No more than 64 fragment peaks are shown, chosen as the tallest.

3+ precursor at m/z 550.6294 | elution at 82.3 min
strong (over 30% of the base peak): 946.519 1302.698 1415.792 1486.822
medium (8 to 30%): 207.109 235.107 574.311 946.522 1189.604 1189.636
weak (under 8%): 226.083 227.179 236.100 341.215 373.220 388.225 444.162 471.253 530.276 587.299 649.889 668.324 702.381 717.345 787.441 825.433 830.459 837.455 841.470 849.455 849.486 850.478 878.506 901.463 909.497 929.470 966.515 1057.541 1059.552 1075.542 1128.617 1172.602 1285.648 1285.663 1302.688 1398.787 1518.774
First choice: YAILNEPFKGEVNR (50%); alternatively YALLNEPFKGEVNR (50%)
Fragment assignments, taking the likeliest candidate: 207.109 -> a2; 235.107 -> b2; 388.225 -> y3; 530.276 -> b9-NH3++; 702.381 -> y6; 825.433 -> parent++; 849.455 -> y7; 929.470 -> y8-NH3; 946.519 -> y8; 1057.541 -> y9-H2O; 1059.552 -> b9-NH3; 1075.542 -> y9; 1189.604 -> y10; 1285.648 -> y11-NH3; 1302.688 -> y11; 1415.792 -> y12; 1486.822 -> y13

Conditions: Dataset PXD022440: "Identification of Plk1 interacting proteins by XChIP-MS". The sample under study is from Xenopus laevis. Recorded for this sample: material: chromatin immunoprecipitate from sperm nuclei replicated in egg extract; extract: formaldehyde cross-linked chromatin immunoprecipitation, in-gel tryptic digest. The sample was digested using trypsin. Instrument of acquisition: TripleTOF 4600.